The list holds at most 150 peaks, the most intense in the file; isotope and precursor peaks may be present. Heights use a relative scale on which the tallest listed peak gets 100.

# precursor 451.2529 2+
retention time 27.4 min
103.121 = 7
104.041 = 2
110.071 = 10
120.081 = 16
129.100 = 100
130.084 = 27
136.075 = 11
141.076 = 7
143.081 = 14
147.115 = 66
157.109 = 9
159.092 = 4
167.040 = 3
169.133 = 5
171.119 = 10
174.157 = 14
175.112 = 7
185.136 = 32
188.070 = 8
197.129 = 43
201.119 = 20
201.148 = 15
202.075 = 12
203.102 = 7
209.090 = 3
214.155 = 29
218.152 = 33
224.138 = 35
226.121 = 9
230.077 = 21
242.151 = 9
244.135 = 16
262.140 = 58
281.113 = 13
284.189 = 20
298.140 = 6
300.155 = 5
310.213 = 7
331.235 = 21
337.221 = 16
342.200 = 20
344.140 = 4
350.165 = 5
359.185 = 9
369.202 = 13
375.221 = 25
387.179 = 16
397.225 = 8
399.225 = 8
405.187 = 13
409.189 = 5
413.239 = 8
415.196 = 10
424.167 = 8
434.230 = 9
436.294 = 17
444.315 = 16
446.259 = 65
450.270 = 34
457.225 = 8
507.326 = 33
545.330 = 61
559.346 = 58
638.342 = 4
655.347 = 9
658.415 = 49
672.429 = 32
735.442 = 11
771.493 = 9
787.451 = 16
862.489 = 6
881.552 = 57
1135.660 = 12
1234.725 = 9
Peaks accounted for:
y1+ +K: 147.115
y2+ +A: 218.152
y3+ +L: 331.235
y4+ +L: 444.315
y5+ +D: 559.346
y6+ +I: 672.429
y7+ +D: 787.451
b2+ +ND: 230.077
Interpretation: NDIDLLAK
Posterior probability: 0.99
Other contenders: none in contention
Elemental formula: C39H68N10O14
Calculated monoisotopic mass: 900.4916 Da
Precursor mass error: -0.4 ppm
Bond coverage: 7 of 7
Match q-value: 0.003

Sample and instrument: The digesting enzyme was trypsin.